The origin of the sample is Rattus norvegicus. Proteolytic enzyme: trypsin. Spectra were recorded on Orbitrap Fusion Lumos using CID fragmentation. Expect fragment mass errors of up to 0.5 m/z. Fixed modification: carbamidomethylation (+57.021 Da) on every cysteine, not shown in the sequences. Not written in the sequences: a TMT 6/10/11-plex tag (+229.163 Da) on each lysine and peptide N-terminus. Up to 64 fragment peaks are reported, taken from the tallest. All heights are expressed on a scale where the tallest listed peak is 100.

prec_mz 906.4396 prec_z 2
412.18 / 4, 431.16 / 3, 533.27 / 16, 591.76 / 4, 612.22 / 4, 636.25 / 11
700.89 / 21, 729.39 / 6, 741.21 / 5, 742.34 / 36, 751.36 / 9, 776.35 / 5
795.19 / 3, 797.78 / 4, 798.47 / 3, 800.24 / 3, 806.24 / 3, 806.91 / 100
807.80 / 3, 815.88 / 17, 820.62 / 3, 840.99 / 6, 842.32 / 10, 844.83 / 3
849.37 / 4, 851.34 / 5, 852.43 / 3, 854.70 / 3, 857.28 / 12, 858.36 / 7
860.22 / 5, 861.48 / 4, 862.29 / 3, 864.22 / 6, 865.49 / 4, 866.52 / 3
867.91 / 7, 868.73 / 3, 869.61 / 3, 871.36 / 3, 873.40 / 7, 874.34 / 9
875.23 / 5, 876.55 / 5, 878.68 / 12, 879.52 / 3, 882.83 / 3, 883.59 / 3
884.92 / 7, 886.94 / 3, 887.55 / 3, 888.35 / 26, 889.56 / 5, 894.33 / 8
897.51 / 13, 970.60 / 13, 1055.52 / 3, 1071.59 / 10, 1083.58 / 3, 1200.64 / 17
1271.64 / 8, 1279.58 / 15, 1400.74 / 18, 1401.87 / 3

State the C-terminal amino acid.
Y, tyrosine.

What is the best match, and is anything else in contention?
1. SSEPVQLTEAETEY, probability 99%

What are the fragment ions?
- 412.18: y3+
- 533.27: b3+
- 729.39: b5+
- 741.21: y6+
- 842.32: y7+
- 857.28: b6+
- 858.36: b6+ isotope
- 897.51: parent-H2O++
- 970.60: b7+
- 1071.59: b8+
- 1083.58: y9+
- 1200.64: b9+
- 1271.64: b10+
- 1279.58: y11+
- 1400.74: b11+
- 1401.87: b11+ isotope

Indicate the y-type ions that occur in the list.
y3, y6, y7, y9 and y11.

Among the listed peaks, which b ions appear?
b3, b5, b6, b7, b8, b9, b10 and b11.